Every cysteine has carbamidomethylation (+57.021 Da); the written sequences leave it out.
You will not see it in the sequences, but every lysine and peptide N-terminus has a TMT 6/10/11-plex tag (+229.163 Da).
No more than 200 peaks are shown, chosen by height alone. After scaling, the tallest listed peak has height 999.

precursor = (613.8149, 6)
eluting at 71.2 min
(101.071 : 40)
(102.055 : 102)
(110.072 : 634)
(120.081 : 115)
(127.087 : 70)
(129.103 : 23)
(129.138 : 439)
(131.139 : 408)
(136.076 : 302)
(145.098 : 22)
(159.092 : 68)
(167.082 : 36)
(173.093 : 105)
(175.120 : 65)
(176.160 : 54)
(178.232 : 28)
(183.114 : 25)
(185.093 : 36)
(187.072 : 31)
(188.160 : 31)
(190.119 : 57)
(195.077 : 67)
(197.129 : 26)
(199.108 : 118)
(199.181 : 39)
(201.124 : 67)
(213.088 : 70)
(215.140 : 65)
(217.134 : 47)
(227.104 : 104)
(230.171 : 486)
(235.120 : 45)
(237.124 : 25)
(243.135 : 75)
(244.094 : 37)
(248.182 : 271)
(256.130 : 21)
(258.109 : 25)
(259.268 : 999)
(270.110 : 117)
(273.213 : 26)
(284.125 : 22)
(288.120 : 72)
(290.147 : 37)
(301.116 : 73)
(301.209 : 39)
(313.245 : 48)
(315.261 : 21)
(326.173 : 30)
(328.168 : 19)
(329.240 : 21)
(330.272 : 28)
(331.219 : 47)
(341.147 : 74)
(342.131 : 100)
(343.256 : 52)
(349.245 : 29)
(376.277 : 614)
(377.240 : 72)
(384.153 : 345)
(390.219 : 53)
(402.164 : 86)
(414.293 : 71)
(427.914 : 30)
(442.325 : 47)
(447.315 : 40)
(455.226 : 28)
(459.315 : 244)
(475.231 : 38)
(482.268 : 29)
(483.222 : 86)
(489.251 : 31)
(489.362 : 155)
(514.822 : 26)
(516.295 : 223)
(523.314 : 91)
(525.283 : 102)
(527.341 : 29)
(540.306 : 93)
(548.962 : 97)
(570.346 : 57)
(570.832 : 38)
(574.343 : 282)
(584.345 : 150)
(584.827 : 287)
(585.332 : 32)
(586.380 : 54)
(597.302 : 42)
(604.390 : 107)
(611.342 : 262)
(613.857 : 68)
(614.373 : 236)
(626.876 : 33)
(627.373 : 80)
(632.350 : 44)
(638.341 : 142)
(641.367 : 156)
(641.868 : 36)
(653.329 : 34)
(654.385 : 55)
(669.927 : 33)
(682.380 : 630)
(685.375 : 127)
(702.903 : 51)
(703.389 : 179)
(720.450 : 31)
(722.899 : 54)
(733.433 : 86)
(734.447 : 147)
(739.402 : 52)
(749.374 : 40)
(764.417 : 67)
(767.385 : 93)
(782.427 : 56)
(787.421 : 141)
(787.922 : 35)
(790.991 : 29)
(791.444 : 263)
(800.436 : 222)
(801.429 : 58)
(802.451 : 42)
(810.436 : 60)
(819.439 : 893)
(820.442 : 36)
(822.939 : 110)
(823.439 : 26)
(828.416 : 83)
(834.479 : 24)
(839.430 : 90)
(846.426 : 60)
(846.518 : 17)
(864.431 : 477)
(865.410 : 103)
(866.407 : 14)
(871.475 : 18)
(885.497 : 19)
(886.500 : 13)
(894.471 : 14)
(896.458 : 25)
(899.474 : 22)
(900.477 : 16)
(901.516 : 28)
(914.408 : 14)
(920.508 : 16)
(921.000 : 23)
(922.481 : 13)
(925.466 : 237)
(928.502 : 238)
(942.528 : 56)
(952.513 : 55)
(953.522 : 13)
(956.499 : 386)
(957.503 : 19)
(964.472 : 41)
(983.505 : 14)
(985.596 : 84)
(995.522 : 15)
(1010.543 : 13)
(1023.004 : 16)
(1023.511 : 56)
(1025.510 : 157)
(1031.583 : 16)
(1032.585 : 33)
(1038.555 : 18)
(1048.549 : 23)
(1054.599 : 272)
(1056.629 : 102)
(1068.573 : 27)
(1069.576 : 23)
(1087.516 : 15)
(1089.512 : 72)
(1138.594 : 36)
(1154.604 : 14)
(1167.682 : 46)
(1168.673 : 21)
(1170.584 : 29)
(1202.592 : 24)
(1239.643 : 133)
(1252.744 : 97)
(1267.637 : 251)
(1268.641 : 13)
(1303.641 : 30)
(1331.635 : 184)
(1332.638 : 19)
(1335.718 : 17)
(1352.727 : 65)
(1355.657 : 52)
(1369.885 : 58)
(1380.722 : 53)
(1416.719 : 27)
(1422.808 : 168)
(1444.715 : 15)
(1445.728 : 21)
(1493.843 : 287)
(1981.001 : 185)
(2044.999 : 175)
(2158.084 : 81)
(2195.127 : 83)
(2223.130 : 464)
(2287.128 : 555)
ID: FYAAHHPFTM(+15.99)PVREDLELIETAPEDM(+15.99)K (0.99)
Mods: oxidation on M10 and oxidation on M26
Monoisotopic mass: 3676.8311 Da
Cleavages seen: 14 of 26
Protein match: Aspartate--tRNA(Asp/Asn) ligase (aspS, O32038)
Position in protein: 447-473
Taxon: Bacillus subtilis
Residues the ladder does not order: P7-D15, L18-A22
Fragment matches:
- 102.055: Imm-E
- 110.072: Imm-H
- 120.081: Imm-F
- 129.138: reporter
- 131.139: reporter
- 136.076: Imm-Y
- 230.171: tag ion
- 342.131: PED internal
- 349.245: a1
- 376.277: y1
- 377.240: b1
- 459.315: y2-CH4SO
- 523.314: y2
- 540.306: b2
- 574.343: y3-CH4SO
- 597.302: PVRED internal
- 611.342: b3
- 638.341: y3
- 654.385: a4
- 682.380: b4
- 703.389: y4-CH4SO
- 749.374: y4-H2O
- 767.385: y4
- 791.444: a5
- 800.436: y5-CH4SO
- 801.429: b5-H2O
- 819.439: b5
- 820.442: b5 isotope
- 846.426: y5-H2O
- 864.431: y5
- 871.475: y6-CH4SO
- 928.502: a6
- 956.499: b6
- 957.503: b6 isotope
- 1023.004: b15^2+
- 1981.001: b15-CH4SO
- 2044.999: b15
- 2158.084: b16
- 2223.130: b17-CH4SO
- 2287.128: b17

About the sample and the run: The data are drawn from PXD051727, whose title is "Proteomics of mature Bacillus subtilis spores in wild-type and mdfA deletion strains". The sample under study is from Bacillus subtilis PY79. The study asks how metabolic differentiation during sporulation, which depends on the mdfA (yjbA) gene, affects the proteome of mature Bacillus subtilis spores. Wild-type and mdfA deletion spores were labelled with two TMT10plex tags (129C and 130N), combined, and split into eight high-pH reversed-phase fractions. The sample: strain: PY79; material: mature spores; extract: high pH reversed-phase peptide fraction; fraction: 4. The proteins underwent trypsin digestion. Spectrometer: Orbitrap Fusion.